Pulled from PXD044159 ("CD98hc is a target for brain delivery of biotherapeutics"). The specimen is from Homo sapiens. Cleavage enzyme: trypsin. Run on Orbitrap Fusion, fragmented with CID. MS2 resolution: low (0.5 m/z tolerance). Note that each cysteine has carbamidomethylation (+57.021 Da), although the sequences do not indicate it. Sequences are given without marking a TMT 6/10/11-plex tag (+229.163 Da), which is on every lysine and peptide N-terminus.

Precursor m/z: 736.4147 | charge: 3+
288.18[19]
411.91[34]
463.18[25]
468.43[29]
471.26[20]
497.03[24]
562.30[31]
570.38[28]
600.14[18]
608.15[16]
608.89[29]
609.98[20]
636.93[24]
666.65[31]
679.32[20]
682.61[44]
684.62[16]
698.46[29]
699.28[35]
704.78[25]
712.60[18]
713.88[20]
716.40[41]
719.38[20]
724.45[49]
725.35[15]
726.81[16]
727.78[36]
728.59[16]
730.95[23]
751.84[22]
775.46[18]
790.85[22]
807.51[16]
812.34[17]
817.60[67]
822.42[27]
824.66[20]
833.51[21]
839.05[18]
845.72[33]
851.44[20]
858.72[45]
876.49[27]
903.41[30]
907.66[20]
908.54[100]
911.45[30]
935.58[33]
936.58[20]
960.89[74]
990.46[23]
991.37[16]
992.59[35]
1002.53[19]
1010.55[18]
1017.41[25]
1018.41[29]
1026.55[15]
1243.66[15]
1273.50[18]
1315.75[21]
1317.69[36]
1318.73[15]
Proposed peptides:
1) RPIILIGPQNCGQNELR | 0.99
Modified residues: only the fixed ones; Precursor mass error: +0.7 ppm; Matched intensity: 31%; Bonds covered: 10 of 16; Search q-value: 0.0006; Protein: Protein PALS1 (PALS1, Q8N3R9); Residues: 480-496; Neutral mass: 2206.222 Da; Order taken from the database: P2-L5, P8-Q9, G12-Q13, N14-E15
Annotation:
| m/z | ion |
|---|---|
| 288.18 | y2 |
| 716.40 | y6 |
| 876.49 | y7 |
| 990.46 | y8 |
| 608.15 | y10(2+) |
| 636.93 | y11(2+) |
| 911.45 | y16(2+) |
| 822.42 | b5 |
| 411.91 | b5(2+) |
| 935.58 | b6 |
| 468.43 | b6(2+) |
| 992.59 | b7 |
| 497.03 | b7(2+) |
| 666.65 | b10(2+) |
| 839.05 | b13(2+) |
| 960.89 | b15(2+) |
| 1017.41 | b16(2+) |
| 936.58 | b6 13C |
| 991.37 | y8 13C |